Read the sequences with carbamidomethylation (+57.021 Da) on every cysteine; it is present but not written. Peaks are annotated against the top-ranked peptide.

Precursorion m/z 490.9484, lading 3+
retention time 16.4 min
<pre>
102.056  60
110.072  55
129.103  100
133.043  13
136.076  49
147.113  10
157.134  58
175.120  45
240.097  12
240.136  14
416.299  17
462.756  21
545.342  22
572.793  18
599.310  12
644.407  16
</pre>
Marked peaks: 175.120 -> y1 +R | 416.299 -> y3 +LK | 545.342 -> y4 +E | 644.407 -> y5 +V | 240.136 -> b2-NH3 | 102.056 -> immonium E
Likeliest peptide: KQQLEAEVELKR
Confidence: 0.90
Other candidates: n/a
Elemental formula: C63H111N19O21 | Calculated monoisotopic mass: 1469.8202 Da | Error: +2.2 ppm | Intensity explained: 33% | Bond coverage: 4 of 11 | Stretches of unproven order: K1-E7, L10-K11

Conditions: The sample analysed here came from Homo sapiens. NP-40 lysates of 5-8F cells; anti-EphA2 co-immunoprecipitation with Protein G-Sepharose; SDS-PAGE with Coomassie staining; gel bands excised and in-gel trypsin digested; nanoLC-MS/MS on Q Exactive; Mascot search against Swiss-Prot human. Recorded for this sample: strain: 5-8F nasopharyngeal carcinoma cell line; material: cell lysate; health: nasopharyngeal carcinoma; extract: anti-EphA2 co-immunoprecipitate, SDS-PAGE in-gel tryptic digest. Digestion of the proteins employed trypsin. Spectra were recorded on Q Exactive using HCD fragmentation.